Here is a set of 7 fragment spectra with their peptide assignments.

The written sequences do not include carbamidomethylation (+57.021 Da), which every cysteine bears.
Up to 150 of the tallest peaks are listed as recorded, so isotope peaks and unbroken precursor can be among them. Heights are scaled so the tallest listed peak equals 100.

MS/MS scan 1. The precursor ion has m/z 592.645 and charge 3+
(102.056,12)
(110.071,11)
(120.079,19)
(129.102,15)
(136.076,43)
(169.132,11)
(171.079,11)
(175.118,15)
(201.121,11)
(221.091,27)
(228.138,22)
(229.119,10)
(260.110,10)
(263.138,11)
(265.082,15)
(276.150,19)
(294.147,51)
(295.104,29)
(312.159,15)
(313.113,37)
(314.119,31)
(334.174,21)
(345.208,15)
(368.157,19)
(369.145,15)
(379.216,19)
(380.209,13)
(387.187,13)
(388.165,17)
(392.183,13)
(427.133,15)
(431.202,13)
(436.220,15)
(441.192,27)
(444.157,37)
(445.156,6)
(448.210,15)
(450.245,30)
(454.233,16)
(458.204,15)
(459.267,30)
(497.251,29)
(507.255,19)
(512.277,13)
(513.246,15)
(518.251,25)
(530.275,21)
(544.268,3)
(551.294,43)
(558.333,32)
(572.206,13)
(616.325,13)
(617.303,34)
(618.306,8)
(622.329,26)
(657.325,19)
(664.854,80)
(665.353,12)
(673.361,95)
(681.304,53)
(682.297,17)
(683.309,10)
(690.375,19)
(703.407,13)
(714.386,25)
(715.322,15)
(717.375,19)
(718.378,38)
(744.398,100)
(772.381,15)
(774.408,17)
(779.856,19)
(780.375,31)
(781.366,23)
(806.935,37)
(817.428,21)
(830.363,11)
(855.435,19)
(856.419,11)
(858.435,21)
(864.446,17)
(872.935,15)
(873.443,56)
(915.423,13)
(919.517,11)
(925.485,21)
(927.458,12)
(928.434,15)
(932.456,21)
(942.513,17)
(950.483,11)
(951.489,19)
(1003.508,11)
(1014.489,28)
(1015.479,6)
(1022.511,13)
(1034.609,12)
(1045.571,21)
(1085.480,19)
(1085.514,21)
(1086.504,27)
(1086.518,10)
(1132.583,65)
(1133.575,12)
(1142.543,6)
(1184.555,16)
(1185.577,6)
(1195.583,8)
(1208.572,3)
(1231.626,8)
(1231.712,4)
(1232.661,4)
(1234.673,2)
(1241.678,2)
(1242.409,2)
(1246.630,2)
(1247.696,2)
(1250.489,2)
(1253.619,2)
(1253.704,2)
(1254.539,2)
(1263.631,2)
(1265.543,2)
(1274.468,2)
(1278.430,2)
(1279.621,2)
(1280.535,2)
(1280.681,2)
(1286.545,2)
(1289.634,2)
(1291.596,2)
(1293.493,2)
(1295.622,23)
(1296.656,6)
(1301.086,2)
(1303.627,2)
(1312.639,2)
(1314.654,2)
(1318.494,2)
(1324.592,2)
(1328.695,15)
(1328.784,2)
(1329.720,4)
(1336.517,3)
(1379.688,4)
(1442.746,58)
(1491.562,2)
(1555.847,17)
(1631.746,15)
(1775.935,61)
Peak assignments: E immonium = 102.056, y1-H2O = 129.102, Y immonium = 136.076, b2 = 221.091, y2 = 276.150, b3 = 334.174, y3-H2O = 387.187, y3-NH3 = 388.165, b4 = 448.210, y11^2 = 616.325, b12^2 = 622.329, y12^2 = 664.854, y12^2 M+1 = 665.353, y6 = 718.378, y15^2 = 806.935, y7 = 817.428, y8-NH3 = 915.423, y8 = 932.456, y9 = 1045.571, y10 = 1132.583, y11 = 1231.626, y12 = 1328.695, y13 = 1442.746, y14 = 1555.847
Match: YGINPVSLDVGKQEEK (high)
Modified residues: none; Bond coverage: 12 of 15; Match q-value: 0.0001

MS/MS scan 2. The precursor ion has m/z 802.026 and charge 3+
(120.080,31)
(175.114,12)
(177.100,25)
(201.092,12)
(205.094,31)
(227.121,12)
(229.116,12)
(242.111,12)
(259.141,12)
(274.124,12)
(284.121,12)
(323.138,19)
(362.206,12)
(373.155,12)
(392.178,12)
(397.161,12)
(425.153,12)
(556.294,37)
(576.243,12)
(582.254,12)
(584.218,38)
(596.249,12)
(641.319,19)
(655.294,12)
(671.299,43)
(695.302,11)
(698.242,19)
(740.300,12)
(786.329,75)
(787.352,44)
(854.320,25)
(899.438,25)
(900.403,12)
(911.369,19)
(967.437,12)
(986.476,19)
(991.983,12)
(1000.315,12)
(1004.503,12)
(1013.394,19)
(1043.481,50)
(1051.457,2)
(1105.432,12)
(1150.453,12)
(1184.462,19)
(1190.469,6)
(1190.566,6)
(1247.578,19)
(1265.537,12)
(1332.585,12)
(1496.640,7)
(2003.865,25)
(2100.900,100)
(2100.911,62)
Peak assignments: F immonium = 120.080, a2 = 177.100, b2 = 205.094, y3 = 362.206, y5 = 556.294, internal-PPDCN = 584.218, y6 = 671.299, y7 = 786.329, y8 = 899.438, y9 = 986.476, b10 = 1043.481, y11 = 1190.566, y12 = 1247.578, y19 = 2003.865, y20 = 2100.900
Match: GFVPPDCNVGNGFGSIDDGHQSK (high)
Modified residues: only the fixed ones; Bond coverage: 12 of 22; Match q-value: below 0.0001

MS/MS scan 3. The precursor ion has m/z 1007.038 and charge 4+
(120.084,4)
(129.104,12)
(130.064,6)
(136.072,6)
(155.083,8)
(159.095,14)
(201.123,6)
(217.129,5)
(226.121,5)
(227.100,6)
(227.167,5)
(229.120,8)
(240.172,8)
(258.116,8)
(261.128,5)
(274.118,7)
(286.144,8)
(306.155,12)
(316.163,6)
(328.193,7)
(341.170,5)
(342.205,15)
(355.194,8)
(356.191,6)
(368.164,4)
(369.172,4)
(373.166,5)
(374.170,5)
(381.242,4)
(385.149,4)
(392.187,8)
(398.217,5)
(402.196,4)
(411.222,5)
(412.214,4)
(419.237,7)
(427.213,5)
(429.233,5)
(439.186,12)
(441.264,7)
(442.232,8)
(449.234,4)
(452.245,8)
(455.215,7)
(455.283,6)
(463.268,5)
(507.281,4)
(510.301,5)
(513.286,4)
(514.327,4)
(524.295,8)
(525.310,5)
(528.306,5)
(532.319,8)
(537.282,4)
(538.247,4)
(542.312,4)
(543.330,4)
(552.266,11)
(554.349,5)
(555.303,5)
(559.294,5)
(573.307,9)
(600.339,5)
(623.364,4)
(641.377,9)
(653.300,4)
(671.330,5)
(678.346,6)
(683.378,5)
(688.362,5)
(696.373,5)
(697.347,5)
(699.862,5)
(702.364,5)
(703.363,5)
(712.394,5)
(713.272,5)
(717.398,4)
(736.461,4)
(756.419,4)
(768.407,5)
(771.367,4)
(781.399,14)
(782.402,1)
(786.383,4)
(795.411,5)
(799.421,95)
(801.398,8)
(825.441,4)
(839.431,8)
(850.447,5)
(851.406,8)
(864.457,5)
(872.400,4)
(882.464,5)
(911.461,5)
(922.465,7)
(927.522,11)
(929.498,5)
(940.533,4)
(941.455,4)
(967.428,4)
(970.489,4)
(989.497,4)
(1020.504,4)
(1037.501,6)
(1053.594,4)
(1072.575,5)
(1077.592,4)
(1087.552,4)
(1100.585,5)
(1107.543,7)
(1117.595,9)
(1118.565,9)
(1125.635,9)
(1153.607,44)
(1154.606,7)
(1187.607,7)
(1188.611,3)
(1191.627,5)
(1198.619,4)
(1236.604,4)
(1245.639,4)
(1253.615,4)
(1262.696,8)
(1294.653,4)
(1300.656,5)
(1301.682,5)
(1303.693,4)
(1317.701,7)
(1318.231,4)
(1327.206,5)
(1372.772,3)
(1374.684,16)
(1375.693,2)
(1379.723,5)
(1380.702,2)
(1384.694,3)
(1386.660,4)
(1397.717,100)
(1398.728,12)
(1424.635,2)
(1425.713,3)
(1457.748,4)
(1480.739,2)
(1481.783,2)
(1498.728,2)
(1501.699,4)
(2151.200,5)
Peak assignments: y1-H2O = 129.104, b2 = 155.083, internal-SI = 201.123, internal-PE = 227.100, internal-LD = 229.120, a3 = 240.172, internal-SW = 274.118, internal-PAH = 306.155, internal-ILD = 342.205, internal-FPE = 374.170, internal-IPAH = 419.237, internal-SILD = 429.233, internal-PEDI = 455.215, internal-ILDL = 455.283, internal-PPEDI = 552.266, b6-H2O = 555.303, b11^2 = 559.294, b6 = 573.307, internal-PEKPPE = 678.346, internal-PFPEKP = 696.373, y6 = 702.364, y7-H2O = 781.399, y7-H2O M+1 = 782.402, b15-H2O^2 = 786.383, b15^2 = 795.411, y7 = 799.421, y8 = 927.522, b11 = 1117.595, y20^2 = 1125.635, y10 = 1153.607, y10 M+1 = 1154.606, y11 = 1300.656, y23-NH3^2 = 1317.701, b13 = 1374.684, b13 M+1 = 1375.693, y12-H2O = 1379.723, y12-NH3 = 1380.702, y12 = 1397.717, y12 M+1 = 1398.728, y19 = 2151.200
Match: GPIPAHILGNM[Oxidation]WAQSWVSILDLVLPFPEKPPEDITK (fairly high)
Modified residues: oxidation on M11; Bond coverage: 13 of 35; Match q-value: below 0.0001

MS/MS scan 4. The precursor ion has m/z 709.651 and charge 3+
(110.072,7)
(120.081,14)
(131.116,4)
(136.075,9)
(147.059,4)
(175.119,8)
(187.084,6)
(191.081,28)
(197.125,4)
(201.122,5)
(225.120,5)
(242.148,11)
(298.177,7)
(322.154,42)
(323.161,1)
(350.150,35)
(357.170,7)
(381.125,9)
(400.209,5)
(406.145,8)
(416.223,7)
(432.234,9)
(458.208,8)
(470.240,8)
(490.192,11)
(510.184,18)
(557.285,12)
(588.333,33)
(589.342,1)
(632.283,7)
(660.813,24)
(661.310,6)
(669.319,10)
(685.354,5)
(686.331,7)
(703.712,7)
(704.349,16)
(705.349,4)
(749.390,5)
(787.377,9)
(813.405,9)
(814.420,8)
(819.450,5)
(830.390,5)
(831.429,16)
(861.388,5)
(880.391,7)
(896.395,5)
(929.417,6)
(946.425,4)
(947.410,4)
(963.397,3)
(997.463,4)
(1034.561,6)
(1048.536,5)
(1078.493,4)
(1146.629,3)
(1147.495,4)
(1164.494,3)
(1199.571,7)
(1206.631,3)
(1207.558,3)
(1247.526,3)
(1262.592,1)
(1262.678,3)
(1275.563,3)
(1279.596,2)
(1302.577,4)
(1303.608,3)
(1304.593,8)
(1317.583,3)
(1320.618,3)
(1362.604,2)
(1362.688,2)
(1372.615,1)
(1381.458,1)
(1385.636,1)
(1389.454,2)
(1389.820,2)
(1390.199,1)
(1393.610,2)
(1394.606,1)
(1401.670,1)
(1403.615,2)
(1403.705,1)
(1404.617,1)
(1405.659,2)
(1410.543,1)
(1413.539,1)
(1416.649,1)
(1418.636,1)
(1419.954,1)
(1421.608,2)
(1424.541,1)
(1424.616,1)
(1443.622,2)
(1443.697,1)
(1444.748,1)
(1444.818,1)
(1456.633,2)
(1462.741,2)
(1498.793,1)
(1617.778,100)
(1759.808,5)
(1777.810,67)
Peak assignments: Y immonium = 136.075, y1 = 175.119, internal-VT = 201.122, internal-PVT = 298.177, a2 = 322.154, a2 M+1 = 323.161, b2 = 350.150, y6^2 = 416.223, y3 = 432.234, internal-CPVT = 458.208, internal-PNYD = 490.192, b3 = 510.184, y4 = 588.333, y10^2 = 660.813, y10^2 M+1 = 661.310, y5-H2O = 685.354, y5-NH3 = 686.331, y6-H2O = 813.405, y6 = 831.429, y14-H2O^2 = 880.391, y7-NH3 = 929.417, b9-NH3 = 1164.494, y10-H2O = 1302.577, y10-NH3 = 1303.608, y10 = 1320.618, b11 = 1424.616, y13 = 1617.778, y14-H2O = 1759.808, y14 = 1777.810
Match: YWCPVTPNYDQDRAWR (fairly high)
Modified residues: only the fixed ones; Bond coverage: 8 of 15; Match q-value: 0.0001

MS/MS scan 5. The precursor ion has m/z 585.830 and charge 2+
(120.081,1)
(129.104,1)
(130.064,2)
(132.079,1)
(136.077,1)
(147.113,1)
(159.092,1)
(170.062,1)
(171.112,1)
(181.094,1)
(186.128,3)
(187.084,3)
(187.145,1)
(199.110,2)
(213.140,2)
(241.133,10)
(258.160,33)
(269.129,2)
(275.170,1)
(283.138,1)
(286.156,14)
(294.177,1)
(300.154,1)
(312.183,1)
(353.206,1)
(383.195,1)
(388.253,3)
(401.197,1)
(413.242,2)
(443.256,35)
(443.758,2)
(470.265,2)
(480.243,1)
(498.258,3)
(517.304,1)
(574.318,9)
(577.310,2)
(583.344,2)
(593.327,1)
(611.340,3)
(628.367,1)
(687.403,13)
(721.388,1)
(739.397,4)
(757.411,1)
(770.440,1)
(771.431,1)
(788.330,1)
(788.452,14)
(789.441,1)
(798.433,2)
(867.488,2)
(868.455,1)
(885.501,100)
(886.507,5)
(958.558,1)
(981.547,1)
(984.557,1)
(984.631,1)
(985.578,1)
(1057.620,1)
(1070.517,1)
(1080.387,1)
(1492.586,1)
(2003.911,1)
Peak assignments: y1-H2O = 129.104, y1 = 147.113, W immonium = 159.092, internal-LG = 171.112, a2 = 258.160, y2 = 275.170, b2 = 286.156, internal-LGE = 300.154, y3 = 388.253, internal-LGEL = 413.242, y8^2 = 443.256, y8^2 M+1 = 443.758, internal-PTLGE = 498.258, y4 = 517.304, y5 = 574.318, precursor-NH3^2 = 577.310, internal-PTLGEL = 611.340, y6 = 687.403, y7-H2O = 770.440, y7-NH3 = 771.431, y7 = 788.452, y8-H2O = 867.488, y8 = 885.501, y8 M+1 = 886.507, y9 = 984.557
Match: WVPTLGELQK (high)
Modified residues: none; Bond coverage: 9 of 9; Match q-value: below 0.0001

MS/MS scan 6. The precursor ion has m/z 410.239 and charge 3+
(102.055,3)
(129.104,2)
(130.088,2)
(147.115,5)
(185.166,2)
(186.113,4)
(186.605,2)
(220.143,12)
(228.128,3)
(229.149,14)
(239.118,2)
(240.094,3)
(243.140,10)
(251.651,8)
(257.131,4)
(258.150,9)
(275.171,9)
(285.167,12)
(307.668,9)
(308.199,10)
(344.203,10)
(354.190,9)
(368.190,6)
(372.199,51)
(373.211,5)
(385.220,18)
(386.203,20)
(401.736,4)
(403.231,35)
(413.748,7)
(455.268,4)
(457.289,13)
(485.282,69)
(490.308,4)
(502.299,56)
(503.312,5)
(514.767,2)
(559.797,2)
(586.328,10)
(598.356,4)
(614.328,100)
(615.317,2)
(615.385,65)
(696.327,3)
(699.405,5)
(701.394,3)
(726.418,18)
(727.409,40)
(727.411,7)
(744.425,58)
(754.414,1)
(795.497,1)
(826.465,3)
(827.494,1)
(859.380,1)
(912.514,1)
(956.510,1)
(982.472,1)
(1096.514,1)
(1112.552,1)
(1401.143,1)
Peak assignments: E immonium = 102.055, y1-H2O = 129.104, y1-NH3 = 130.088, y1 = 147.115, b3^2 = 186.605, y4-NH3^2 = 243.140, y4^2 = 251.651, y2-NH3 = 258.150, y2 = 275.171, b2 = 285.167, b5^2 = 307.668, y5^2 = 308.199, a3 = 344.203, b3-H2O = 354.190, b3 = 372.199, y3-H2O = 385.220, y3-NH3 = 386.203, y3 = 403.231, b7^2 = 413.748, a4 = 457.289, b4 = 485.282, y4 = 502.299, a5 = 586.328, y5-NH3 = 598.356, b5 = 614.328, y5 = 615.385, y6-H2O = 726.418, b6 = 727.409, y6 = 744.425, b7 = 826.465
Match: RQSIELVQQK (high)
Modified residues: none; Bond coverage: 8 of 9; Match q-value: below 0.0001; Protein match: Hyaluronidase (SPAM1, A0A8D0XRK2); Organism: Sus scrofa

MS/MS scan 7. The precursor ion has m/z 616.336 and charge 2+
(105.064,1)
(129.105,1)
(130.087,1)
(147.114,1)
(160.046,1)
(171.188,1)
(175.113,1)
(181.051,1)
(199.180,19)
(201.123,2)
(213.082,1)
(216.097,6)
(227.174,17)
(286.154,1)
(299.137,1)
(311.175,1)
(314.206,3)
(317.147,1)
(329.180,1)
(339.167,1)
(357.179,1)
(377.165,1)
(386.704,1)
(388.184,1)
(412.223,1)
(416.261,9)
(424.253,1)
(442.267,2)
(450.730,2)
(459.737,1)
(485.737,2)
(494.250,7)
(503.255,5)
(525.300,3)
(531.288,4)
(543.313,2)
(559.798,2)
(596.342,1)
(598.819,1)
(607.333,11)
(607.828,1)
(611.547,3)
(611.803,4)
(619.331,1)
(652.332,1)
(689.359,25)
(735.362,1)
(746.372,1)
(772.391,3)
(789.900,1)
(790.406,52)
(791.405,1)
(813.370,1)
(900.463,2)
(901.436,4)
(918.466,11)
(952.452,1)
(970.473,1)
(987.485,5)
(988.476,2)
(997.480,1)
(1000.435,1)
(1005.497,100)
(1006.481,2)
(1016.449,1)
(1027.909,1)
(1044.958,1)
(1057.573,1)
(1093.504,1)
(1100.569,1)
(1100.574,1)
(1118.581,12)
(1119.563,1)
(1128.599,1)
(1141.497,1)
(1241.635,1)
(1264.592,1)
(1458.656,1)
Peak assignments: a2 = 199.180, internal-LS = 201.123, internal-SQ = 216.097, b2 = 227.174, y2-NH3 = 286.154, internal-SQT-H2O = 299.137, b3 = 314.206, internal-SQT = 317.147, internal-LSQ = 329.180, internal-DLQ = 357.179, y7-H2O^2 = 386.704, internal-SQTA = 388.184, y3 = 416.261, b4-H2O = 424.253, b4 = 442.267, y8-H2O^2 = 450.730, y8^2 = 459.737, y9-H2O^2 = 494.250, y9^2 = 503.255, b5-H2O = 525.300, y4 = 531.288, b5 = 543.313, y10^2 = 559.798, b6-H2O = 596.342, precursor-H2O^2 = 607.333, precursor-NH3^2 = 607.828, y6 = 689.359, y7-H2O = 772.391, y7 = 790.406, y7 M+1 = 791.405, y8-H2O = 900.463, y8-NH3 = 901.436, y8 = 918.466, y9-H2O = 987.485, y9-NH3 = 988.476, y9 = 1005.497, y10-H2O = 1100.569, y10 = 1118.581
Match: ILSQTASDLQR (high)
Modified residues: none; Bond coverage: 7 of 10; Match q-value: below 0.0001; Protein match: Tektin (TEKT1, A0A4X1ULV5); Organism: Sus scrofa

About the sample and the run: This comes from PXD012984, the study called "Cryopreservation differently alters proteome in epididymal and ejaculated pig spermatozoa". The material is from Sus scrofa domesticus. The study compares the proteome of fresh and frozen-thawed boar spermatozoa taken from the cauda epididymis and from the ejaculate of the same boars, which differ in how well they survive freezing. Four sperm sources (fresh and frozen-thawed, epididymal and ejaculated) were quantified by SWATH with three technical replicates each. Sample conditions: material: spermatozoa. The protease used was trypsin. Acquired on TripleTOF 5600.